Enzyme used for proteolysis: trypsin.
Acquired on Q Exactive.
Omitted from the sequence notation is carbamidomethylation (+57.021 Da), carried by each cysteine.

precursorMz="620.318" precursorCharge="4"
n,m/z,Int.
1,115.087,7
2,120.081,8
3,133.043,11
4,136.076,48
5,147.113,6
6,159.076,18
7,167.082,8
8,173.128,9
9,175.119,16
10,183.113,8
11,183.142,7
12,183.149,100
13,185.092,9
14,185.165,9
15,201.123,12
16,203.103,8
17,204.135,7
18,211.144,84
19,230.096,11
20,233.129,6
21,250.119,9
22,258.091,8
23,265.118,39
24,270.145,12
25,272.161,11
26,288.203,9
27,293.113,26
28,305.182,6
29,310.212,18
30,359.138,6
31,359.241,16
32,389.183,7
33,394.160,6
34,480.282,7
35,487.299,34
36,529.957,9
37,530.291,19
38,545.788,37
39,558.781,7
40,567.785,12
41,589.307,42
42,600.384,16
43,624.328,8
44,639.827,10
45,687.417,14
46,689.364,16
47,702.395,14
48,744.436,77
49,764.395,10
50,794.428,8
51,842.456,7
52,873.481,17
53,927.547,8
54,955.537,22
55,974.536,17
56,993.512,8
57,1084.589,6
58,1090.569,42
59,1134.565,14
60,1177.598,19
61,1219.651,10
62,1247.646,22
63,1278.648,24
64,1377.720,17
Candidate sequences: {"YETTIRPICLPCTEGSIQALR": "99%"}
Modified residues: only the fixed ones; Theoretical neutral mass: 2477.2407 Da; Share of listed intensity explained: 38%; Backbone bonds with an ion: 14 of 20; Order not fixed by the main ion series: Y1-E2, T4-R6, P7-I8, P11-T13
Peak assignments:
  175.12 y_1
  288.20 y_2
  359.24 y_3
  487.30 y_4
  600.38 y_5
  687.42 y_6
  744.44 y_7
  873.48 y_8
  293.11 b_2
  394.16 b_3
  764.40 b_6
  974.54 b_8
  1134.57 b_9
  567.79 b_9²⁺
  1247.65 b_10
  624.33 b_10²⁺
  558.78 b_9-H2O²⁺
  265.12 a_2
  1219.65 a_10
  359.14 internal PCT
  133.04 imm C(cam)
  136.08 imm Y